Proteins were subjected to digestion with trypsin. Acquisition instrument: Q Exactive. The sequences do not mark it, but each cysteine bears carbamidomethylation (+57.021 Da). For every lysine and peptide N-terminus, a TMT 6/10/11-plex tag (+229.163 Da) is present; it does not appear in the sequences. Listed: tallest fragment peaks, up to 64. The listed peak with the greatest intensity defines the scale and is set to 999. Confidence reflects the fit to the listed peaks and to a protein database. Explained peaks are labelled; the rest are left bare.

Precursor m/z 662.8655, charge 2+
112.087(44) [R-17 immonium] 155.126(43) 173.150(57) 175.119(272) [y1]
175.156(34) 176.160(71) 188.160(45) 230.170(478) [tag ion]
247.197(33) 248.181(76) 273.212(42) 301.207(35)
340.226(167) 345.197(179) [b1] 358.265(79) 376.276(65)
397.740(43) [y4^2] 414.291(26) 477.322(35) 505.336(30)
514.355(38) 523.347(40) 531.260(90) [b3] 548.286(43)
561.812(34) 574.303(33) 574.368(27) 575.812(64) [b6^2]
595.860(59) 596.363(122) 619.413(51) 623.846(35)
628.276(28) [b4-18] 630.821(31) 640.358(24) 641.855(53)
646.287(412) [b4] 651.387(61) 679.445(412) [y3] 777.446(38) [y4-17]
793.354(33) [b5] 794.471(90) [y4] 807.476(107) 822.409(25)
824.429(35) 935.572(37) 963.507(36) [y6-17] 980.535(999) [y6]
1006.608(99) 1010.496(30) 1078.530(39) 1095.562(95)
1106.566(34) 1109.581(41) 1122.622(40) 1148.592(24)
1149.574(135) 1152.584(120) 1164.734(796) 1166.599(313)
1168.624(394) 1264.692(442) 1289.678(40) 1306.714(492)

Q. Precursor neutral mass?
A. By the relation M = (m/z − 1.00728) × 2, M is 1323.716 Da.

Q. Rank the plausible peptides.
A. DGEDFKR
Estimated probability: 95%
Next best: -

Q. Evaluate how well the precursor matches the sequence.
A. With a calculated m/z of 662.8667, the error comes to -1.8 ppm.

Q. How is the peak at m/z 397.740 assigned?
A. m/z 397.740 represents y4^2, namely the last 4 residues (DFKR), charge 2+.

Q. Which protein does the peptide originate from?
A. Penicillin binding protein 2 (pbp2, A0A6F8Z5L1), residues 676 to 682; the same sequence is also encoded elsewhere (other genes: 12).